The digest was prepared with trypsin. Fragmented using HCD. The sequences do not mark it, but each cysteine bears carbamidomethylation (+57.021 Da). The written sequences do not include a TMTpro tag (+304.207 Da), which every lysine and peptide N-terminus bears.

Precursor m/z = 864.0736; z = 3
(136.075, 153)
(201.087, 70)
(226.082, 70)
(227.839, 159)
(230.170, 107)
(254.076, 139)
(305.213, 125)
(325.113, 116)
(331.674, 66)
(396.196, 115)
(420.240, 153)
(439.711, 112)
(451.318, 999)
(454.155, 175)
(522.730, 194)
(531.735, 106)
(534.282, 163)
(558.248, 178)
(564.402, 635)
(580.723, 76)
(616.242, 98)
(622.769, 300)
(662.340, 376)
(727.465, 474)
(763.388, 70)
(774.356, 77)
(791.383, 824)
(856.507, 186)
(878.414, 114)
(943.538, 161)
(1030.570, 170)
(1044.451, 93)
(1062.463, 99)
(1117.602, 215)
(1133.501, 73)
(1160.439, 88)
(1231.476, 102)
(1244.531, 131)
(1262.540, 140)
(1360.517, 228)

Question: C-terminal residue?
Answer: Lysine, K.

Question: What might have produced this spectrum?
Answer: DNQESS(+79.97)DAELSSSEYIK
Conf.: very strong, 98%
Other candidates: nothing close

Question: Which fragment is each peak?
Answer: 136.075 imm(Y), 201.087 AE internal, 305.213 whole tag, 420.240 b1, 451.318 y1, 534.282 b2, 564.402 y2, 662.340 b3, 727.465 y3, 763.388 a4, 774.356 b4-NH3, 791.383 b4, 856.507 y4, 878.414 b5, 943.538 y5, 1030.570 y6, 1062.463 b7-H3PO4, 1117.602 y7, 1133.501 b8-H3PO4, 1160.439 b7, 1231.476 b8, 1262.540 b9-H3PO4, 1360.517 b9

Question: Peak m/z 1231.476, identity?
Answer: The m/z 1231.476 peak is b8, meaning the first 8 residues (DNQESSDA), charge 1+.

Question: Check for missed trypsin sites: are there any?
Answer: Count: 0.

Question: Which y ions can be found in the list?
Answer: y1, y2, y3, y4, y5, y6 and y7.

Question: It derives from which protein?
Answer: Chromosome alignment-maintaining phosphoprotein 1 (CHAMP1, Q96JM3), residues 622 to 638.